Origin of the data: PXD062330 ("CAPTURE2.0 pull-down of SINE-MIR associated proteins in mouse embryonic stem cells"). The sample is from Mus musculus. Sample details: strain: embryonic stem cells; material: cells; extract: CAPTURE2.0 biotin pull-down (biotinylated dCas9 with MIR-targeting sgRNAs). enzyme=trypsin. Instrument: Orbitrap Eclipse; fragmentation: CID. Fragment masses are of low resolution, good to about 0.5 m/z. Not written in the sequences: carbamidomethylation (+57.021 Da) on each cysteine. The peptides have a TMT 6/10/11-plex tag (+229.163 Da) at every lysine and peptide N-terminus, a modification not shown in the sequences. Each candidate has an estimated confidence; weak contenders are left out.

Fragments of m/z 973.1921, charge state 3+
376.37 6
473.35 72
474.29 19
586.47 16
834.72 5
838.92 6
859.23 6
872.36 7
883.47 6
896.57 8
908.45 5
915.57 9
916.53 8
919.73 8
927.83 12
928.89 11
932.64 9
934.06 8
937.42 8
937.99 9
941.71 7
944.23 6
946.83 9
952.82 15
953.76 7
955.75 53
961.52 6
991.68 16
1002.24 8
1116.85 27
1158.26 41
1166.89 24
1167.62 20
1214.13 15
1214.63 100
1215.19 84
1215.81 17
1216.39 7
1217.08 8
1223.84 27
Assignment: NLEALALDMMESEQVVDLTLPK
ID confidence: 60%
Competing matches: none of these [40%]
Explained peaks: 376.37 = y(1); 473.35 = y(2); 474.29 = y(2) M+1; 586.47 = y(3); 838.92 = b(13)(2+); 915.57 = y(6); 952.82 = b(15)(2+); 1002.24 = b(16)(2+); 1166.89 = y(19)(2+) or b(19)(2+); 1214.13 = b(20)-H2O(2+)